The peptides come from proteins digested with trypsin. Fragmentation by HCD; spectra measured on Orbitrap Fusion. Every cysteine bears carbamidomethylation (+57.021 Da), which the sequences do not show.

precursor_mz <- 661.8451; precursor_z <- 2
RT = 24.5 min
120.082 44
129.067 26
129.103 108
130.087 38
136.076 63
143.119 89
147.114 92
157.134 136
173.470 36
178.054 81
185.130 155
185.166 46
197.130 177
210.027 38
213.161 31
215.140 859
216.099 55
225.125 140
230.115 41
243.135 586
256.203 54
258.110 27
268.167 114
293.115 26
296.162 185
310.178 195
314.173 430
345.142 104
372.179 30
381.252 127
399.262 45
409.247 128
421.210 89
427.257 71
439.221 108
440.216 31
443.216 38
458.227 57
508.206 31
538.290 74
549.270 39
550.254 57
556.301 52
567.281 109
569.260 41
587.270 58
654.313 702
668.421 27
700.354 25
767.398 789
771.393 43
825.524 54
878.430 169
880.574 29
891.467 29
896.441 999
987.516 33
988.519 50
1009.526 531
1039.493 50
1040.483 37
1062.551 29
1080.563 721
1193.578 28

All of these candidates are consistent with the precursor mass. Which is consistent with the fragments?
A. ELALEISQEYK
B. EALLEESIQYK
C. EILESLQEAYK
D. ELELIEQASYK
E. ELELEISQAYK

A, which is ELALEISQEYK. Matches (b and y ions) = 13 for A, 8 for B, 4 for C, 5 for D and 5 for E.

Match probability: 0.99
Labelled peaks:
mz,ion
896.441,y7
215.140,a2
767.398,y6
1080.563,y9
654.313,y5
243.135,b2
1009.526,y8
314.173,b3
310.178,y2
296.162,b3-H2O
878.430,y7-H2O
185.130,int. LA
225.125,b2-H2O
157.134,int. LA-CO
409.247,b4-H2O
567.281,y4
439.221,y3
129.103,y1-H2O
345.142,int. SQE
147.114,y1
421.210,y3-H2O
538.290,b5-H2O
427.257,b4
136.076,Imm-Y
550.254,y4-NH3
458.227,int. EISQ
216.099,int. SQ
556.301,b5
399.262,a4
230.115,int. QE-CO
549.270,y4-H2O
130.087,y1-NH3
508.206,int. SQEY
440.216,y7-NH3 2+
1062.551,y9-H2O
258.110,int. QE
293.115,int. EY